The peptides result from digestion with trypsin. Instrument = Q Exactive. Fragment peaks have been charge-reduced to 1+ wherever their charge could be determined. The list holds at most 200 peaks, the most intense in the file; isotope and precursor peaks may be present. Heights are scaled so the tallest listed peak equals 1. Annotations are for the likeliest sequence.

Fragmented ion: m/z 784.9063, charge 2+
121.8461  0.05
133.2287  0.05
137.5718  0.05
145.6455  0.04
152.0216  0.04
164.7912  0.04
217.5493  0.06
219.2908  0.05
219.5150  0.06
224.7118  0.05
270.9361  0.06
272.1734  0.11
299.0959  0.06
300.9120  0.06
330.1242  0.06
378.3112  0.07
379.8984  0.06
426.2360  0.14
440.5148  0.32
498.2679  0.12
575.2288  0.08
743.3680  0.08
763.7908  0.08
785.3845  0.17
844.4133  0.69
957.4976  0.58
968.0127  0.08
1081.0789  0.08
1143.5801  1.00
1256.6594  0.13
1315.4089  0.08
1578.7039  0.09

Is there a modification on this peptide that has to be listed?
No modifications to list.

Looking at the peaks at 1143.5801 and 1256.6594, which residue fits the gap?
The match is leucine or isoleucine (L/I): gap 113.0793, residue mass 113.0841.

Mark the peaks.
| m/z | ion |
|---|---|
| 272.1734 | y2 |
| 498.2679 | y4 |
| 743.3680 | y7 |
| 844.4133 | y8 |
| 957.4976 | y9 |
| 1143.5801 | y10 |
| 1256.6594 | y11 |
| 426.2360 | b4 |

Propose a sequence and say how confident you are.
NPTLWLTSSAPEPR (prob. 99%)

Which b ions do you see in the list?
b4.

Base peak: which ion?
Ion: y10. m/z: 1143.5801. Corresponds to the last 10 residues (WLTSSAPEPR), charge 1+.

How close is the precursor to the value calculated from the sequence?
Calculation gives m/z 784.9070, hence an error of -0.9 ppm.